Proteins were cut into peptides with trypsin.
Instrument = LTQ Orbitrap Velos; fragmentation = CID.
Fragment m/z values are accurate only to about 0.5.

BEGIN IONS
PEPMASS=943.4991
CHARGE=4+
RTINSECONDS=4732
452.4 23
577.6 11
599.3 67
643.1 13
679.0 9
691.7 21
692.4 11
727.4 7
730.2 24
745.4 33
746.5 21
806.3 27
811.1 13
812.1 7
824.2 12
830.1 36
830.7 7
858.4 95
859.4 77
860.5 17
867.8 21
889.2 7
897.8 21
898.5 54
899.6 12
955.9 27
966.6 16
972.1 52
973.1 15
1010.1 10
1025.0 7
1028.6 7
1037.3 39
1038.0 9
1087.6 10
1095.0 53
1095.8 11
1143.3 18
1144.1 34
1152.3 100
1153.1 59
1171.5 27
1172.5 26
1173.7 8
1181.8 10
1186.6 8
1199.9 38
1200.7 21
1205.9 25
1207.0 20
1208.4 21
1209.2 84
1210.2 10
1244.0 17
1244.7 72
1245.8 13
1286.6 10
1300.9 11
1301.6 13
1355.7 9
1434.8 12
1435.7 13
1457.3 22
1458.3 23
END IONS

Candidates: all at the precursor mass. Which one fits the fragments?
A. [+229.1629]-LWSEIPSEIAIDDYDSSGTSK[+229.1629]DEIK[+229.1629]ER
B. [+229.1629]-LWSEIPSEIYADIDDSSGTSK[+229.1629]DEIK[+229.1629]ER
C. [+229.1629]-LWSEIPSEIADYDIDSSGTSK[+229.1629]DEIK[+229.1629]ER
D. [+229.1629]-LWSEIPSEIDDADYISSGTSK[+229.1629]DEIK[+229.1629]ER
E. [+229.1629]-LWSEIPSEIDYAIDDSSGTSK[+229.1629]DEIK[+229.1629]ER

A, peptide [+229.1629]-LWSEIPSEIAIDDYDSSGTSK[+229.1629]DEIK[+229.1629]ER. Matched b and y ion counts: 25 for A, 17 for B, 20 for C, 18 for D and 18 for E.

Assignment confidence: firm
Ion assignments: 1152.3 (y16 2+), 858.4 (b5), 1095.0 (y15 2+), 972.1 (y22 3+), 1037.3 (y14 2+), 1199.9 (b26 3+ or y17-H2O 2+), 830.1 (y18 3+), 745.4 (b4), 1171.5 (b8), 806.3 (y17 3+), 955.9 (y13 2+), 730.2 (y15 3+), 452.4 (y5 2+), 1457.3 (y22 2+), 867.8 (y19 3+), 1244.0 (y18 2+), 811.1 (y10 2+), 1434.8 (b22 2+), 1300.9 (y19 2+), 1355.7 (b10), 727.4 (b4-H2O), 889.2 (y12-H2O 2+)